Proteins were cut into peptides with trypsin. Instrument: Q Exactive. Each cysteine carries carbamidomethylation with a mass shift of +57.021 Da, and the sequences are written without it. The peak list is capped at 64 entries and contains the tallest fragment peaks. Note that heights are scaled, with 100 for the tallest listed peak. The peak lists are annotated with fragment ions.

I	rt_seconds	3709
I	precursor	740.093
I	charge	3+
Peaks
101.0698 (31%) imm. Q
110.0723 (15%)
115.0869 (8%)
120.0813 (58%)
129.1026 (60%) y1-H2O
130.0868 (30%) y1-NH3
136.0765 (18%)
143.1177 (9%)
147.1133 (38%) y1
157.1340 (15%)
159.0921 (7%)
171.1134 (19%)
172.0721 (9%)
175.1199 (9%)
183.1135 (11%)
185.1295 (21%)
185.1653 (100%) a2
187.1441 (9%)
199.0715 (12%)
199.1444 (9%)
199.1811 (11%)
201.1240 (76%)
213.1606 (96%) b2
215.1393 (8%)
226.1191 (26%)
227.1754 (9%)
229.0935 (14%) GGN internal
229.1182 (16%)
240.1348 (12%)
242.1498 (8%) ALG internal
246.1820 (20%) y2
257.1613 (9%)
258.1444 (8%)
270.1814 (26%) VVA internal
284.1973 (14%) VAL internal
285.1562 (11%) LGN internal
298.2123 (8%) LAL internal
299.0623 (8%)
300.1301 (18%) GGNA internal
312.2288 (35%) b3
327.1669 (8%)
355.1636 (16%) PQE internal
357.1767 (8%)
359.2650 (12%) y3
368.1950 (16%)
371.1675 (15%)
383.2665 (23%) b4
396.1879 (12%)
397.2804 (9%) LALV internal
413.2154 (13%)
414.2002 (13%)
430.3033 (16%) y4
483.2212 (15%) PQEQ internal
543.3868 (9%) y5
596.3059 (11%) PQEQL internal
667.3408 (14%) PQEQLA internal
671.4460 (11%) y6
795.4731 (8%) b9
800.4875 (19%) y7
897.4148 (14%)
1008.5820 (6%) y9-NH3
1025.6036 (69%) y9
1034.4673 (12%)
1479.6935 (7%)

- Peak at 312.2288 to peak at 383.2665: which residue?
  It works out to 71.0377, which fits alanine (A) (residue mass 71.0371).

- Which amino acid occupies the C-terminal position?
  Lysine, K.

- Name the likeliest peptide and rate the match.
  IVVALGGNALGNNPQEQLALVK
Estimated confidence: very high, 99%
Other contenders: none found
Probably co-isolated: DLQGVIISSSLAHAYCVEQK (3+), giving b2 229.1182, b3 357.1767, b4 414.2002, y7 897.4148, y13 1479.6935